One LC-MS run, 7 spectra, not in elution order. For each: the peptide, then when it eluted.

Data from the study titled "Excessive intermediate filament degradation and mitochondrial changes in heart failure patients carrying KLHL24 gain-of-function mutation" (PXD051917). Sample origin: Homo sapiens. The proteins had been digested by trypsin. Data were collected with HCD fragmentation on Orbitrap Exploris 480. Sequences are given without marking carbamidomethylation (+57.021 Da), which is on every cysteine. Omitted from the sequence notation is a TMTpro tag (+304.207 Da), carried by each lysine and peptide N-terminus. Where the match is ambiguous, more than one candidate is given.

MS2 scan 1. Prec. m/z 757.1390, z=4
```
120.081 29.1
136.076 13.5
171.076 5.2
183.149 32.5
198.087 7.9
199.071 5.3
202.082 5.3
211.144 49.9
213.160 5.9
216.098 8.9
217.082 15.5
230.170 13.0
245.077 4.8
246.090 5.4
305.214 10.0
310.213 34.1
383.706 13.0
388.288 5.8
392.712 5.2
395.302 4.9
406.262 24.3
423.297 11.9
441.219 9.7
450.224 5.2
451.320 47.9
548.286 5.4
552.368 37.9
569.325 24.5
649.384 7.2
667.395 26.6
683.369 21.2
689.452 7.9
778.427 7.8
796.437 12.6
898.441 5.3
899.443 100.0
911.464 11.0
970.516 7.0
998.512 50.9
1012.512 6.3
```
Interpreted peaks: immonium F 120.081; immonium Y 136.076; int(PL-CO) 183.149; int(NT-H2O) 198.087; int(TD-H2O) 199.071; int(NS) 202.082; int(PL) 211.144; int(LV) 213.160; int(NT) 216.098; int(TD) 217.082; int(DE) 245.077; int(MN) 246.090; intact tag 305.214; int(VPL) 310.213; b1 406.262; int(PLVL) 423.297; y1 451.320; y2 552.368; b2 569.325; y3-H2O 649.384; y3 667.395; b3 683.369; y4-H2O 778.427; y4 796.437; b5 899.443; y5 911.464; a6 970.516; b6 998.512; y6 1012.512
Peptide call: TYNTDVPLVLMNSFNTDEDTK
Match confidence: 99%
Retention time: 127.6 min

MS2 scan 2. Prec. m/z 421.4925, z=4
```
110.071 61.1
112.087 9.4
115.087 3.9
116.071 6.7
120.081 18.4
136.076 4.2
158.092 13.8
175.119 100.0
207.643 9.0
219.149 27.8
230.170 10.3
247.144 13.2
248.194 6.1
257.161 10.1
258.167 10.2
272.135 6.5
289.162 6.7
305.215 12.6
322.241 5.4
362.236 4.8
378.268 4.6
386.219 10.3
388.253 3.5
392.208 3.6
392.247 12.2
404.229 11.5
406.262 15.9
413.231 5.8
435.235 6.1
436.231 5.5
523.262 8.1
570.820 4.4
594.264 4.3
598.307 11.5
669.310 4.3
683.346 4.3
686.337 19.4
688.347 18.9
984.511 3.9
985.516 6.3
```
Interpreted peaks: immonium H 110.071; immonium R-NH3 112.087; immonium Y 136.076; y1-NH3 158.092; y1 175.119; intact tag 305.215; a1 378.268; b1 406.262; y3 435.235; y7++ 570.820
Peptide call: THSGEKPYR
Match confidence: 98%
Retention time: 44.8 min

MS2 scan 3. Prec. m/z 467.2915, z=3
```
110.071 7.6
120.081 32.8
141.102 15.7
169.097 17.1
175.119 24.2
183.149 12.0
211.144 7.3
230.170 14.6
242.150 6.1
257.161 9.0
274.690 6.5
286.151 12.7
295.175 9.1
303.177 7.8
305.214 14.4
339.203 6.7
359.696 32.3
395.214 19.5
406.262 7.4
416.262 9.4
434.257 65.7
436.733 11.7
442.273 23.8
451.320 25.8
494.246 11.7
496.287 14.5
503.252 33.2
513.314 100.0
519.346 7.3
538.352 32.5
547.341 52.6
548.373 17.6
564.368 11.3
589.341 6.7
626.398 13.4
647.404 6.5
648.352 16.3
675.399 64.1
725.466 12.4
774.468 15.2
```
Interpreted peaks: y1 175.119; int(IP-CO) 183.149; int(IP) 211.144; int(IQ) 242.150; y4++ 257.161; y2-NH3 286.151; y2 303.177; intact tag 305.214; int(PLQ) 339.203; a1 406.262; y3 416.262; b1 434.257; y4-NH3 496.287; y4 513.314; a2 519.346; b2 547.341; y5 626.398; a3 647.404; b3 675.399; y6 725.466; b4 774.468
Peptide call: EIQVIPLQR
Match confidence: 99%
Retention time: 94.9 min

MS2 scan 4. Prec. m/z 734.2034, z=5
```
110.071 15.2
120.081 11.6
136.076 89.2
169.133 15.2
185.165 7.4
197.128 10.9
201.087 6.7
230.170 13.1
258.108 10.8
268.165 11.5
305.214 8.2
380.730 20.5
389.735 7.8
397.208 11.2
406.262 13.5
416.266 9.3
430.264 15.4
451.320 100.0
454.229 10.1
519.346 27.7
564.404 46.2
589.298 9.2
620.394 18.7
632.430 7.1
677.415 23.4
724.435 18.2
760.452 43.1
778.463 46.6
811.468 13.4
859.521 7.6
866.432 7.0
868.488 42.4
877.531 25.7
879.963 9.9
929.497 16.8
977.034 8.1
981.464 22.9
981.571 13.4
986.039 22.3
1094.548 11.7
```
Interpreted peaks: immonium H 110.071; immonium Y 136.076; int(PV-CO) 169.133; int(PV) 197.128; int(AE) 201.087; int(AEG) 258.108; int(PVA) 268.165; intact tag 305.214; int(PVAE) 397.208; b1 406.262; y1 451.320; int(PVAEG) 454.229; b2 519.346; y2 564.404; b3 620.394; b4 677.415; y3 724.435; b5-H2O 760.452; b5 778.463; y4 811.468; b6-H2O 859.521; y5 868.488; b6 877.531; b15++ 879.963; b16++ 929.497; b17-H2O++ 977.034; y6 981.571; b17++ 986.039
Peptide call: TLTGTVIDSGDGVTHVIPVAEGYVIGSCIK
Match confidence: 99%
Retention time: 125.1 min

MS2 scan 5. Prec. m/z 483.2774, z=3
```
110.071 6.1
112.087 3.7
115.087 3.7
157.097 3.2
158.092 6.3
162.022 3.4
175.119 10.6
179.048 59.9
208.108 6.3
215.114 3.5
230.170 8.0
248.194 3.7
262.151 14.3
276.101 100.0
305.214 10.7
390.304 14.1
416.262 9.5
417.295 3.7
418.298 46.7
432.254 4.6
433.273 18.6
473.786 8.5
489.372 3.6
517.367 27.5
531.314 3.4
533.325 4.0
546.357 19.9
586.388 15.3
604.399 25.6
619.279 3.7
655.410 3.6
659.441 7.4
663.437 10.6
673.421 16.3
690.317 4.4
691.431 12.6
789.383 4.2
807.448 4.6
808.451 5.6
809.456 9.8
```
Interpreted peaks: immonium R-NH3 112.087; y1-NH3 158.092; y1 175.119; y2 262.151; intact tag 305.214; b1 433.273; b2 546.357; y6 619.279; b3 659.441; y7 690.317; y8 789.383
Peptide call: QLIVANAGDSR
Match confidence: 99%
Retention time: 73.4 min

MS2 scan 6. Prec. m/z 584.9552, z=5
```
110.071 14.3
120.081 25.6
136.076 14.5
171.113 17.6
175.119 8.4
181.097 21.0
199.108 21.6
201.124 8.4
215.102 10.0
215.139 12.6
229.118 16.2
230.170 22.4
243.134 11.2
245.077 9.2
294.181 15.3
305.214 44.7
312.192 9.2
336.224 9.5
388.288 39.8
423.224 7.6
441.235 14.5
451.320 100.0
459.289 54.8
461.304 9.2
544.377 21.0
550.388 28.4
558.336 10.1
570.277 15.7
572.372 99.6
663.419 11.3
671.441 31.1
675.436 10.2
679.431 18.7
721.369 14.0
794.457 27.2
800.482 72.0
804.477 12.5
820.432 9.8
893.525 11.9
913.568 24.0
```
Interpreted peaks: int(GI) 171.113; int(PT-H2O) 181.097; int(PT) 199.108; int(VE-CO) 201.124; int(VD) 215.102; int(TL) 215.139; int(VE) 229.118; int(EL) 243.134; int(DE) 245.077; int(LPT-H2O) 294.181; intact tag 305.214; int(LPT) 312.192; int(ELPT) 441.235; y1 451.320; b2 459.289; a3 544.377; y2 550.388; int(PTLEE) 570.277; b3 572.372; y6++ 663.419; b4 671.441; int(ELK) 675.436; y3 679.431; y4 794.457; b5 800.482; int(EELK) 804.477; y5 893.525; b6 913.568
Peptide call: PGIVELPTLEELKVDEVK
Match confidence: 99%
Retention time: 127.0 min

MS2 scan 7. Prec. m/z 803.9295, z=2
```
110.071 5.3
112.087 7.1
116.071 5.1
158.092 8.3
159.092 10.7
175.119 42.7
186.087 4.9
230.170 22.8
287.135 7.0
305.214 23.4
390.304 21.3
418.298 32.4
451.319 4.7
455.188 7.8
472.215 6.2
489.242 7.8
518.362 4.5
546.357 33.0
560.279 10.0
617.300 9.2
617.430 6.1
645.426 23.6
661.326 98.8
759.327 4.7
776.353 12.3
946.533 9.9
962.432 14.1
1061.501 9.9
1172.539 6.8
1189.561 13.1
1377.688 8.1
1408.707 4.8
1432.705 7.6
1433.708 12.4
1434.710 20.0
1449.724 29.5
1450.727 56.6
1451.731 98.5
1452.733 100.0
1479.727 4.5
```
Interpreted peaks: immonium R-NH3 112.087; y1-NH3 158.092; immonium W 159.092; y1 175.119; int(GQ) 186.087; y2-NH3 287.135; intact tag 305.214; a1 390.304; b1 418.298; y4-NH3 472.215; y4 489.242; a2 518.362; b2 546.357; y5 560.279; a3 617.430; b3 645.426; y6 661.326; y7-NH3 759.327; y7 776.353; b5 946.533; y8 962.432; y9 1061.501; y10-NH3 1172.539; y10 1189.561
Peptide call: LQVWDTAGQER
Match confidence: 99%
Retention time: 87.9 min